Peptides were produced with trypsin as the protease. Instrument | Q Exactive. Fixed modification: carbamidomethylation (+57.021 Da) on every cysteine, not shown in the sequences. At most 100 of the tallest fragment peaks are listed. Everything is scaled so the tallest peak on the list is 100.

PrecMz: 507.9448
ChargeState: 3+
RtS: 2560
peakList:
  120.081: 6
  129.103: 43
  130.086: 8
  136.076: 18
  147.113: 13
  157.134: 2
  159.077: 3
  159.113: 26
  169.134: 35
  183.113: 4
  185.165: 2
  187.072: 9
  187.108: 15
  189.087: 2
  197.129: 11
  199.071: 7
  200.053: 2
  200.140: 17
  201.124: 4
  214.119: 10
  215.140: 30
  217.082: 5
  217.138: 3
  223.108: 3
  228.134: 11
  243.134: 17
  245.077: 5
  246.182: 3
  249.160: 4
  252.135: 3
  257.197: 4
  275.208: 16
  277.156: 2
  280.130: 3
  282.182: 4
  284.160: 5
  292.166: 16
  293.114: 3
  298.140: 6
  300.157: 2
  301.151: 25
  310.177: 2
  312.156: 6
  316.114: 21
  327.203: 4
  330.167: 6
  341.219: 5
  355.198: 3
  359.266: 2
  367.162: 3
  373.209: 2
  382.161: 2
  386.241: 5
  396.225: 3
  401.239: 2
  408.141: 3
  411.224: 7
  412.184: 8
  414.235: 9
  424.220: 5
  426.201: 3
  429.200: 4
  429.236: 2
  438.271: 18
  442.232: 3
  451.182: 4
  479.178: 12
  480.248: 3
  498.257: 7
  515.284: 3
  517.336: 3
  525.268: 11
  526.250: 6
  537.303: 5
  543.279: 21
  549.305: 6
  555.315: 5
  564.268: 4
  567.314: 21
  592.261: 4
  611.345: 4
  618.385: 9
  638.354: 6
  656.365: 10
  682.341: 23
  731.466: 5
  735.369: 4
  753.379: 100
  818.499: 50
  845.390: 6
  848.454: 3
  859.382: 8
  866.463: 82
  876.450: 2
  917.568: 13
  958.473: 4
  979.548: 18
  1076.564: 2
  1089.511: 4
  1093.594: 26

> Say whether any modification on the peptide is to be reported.
The answer is no.

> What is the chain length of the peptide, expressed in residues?
13 residues in total.

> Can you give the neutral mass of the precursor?
Subtract 1.00728 from the m/z and multiply the result by 3: 1520.813 Da.

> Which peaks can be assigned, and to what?
y1-H2O: 129.103
y1-NH3: 130.086
imm(Y): 136.076
y1: 147.113
int. AD-CO: 159.077
int. SV-CO: 159.113
int. AD: 187.072
int. SV: 187.108
int. ES-CO: 189.087
int. ES-H2O: 199.071
int. NI-CO: 200.140
int. VN: 214.119
a2: 215.140
int. ES: 217.082
int. NI: 228.134
b2: 243.134
int. DE: 245.077
y2-H2O: 257.197
y2: 275.208
y4^2: 284.160
int. YK: 292.166
int. EY: 293.114
int. IAD: 300.157
int. SVN: 301.151
b3-H2O: 312.156
int. ADE: 316.114
int. VNI: 327.203
b3: 330.167
int. NII: 341.219
a4: 401.239
int. DEY: 408.141
b4-H2O: 411.224
int. SVNI: 414.235
int. IADE: 429.200
b4: 429.236
y3: 438.271
int. ADEY: 479.178
a5: 515.284
b5-H2O: 525.268
b5-NH3: 526.250
b5: 543.279
y4-H2O: 549.305
y4: 567.314
b6-H2O: 638.354
b6: 656.365
y5: 682.341
y6-H2O: 735.369
y6: 753.379
y7-H2O: 848.454
y7: 866.463
y8: 979.548
y9-NH3: 1076.564
y9: 1093.594

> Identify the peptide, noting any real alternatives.
IESVNIIADEYKK (confidence 0.99)

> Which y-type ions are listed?
y1, y2, y3, y4, y5, y6, y7, y8 and y9.

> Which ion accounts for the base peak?
Identity of m/z 753.379: y6 - the last 6 residues (ADEYKK), charge 1+.

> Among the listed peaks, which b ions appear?
b2, b3, b4, b5 and b6.

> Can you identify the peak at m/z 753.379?
The signal at m/z 753.379 corresponds to y6, namely the last 6 residues (ADEYKK), charge 1+.